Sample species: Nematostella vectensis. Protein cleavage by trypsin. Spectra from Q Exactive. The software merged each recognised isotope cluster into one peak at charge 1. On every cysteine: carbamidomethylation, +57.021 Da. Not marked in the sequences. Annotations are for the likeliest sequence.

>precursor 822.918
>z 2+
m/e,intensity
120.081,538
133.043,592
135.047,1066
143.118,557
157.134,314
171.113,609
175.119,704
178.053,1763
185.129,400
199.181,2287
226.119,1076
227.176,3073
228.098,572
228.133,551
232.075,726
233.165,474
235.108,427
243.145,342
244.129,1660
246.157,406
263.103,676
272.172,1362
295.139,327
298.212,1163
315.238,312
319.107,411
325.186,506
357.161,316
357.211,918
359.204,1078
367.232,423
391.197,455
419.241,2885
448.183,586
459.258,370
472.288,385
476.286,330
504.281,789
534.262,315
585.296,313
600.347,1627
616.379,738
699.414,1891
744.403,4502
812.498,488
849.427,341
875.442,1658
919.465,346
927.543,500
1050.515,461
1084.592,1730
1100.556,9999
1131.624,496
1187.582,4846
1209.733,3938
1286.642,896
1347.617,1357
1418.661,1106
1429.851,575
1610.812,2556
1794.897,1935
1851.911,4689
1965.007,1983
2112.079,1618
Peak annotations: 175.119: y1 +R; 272.172: y2 +P; 419.241: y3 +F; 534.262: y4 +D; 744.403: y6 +PL; 875.442: y7 +M; 1100.556: y9 +PQ; 1187.582: y10 +S; 1347.617: y11 +C; 1418.661: y12 +A; 227.176: b2 +LL; 298.212: b3 +A; 585.296: y10-H2O^2+; 199.181: a2; 157.134: internal LA-CO; 185.129: internal LA; 226.119: internal PQ; 232.075: internal AC; 235.108: internal DF-CO; 263.103: internal DF; 319.107: internal ACS; 357.161: internal PQM; 120.081: immonium F; 133.043: immonium C(cam)
Matches: {"LLACSPQMPLDFPR": 0.99}
Modified residues: only the fixed ones
Theoretical neutral mass: 1643.8164 Da
Cleavages seen: 10 of 13
Protein's organism: Nematostella vectensis
Observed mass: 1643.821 Da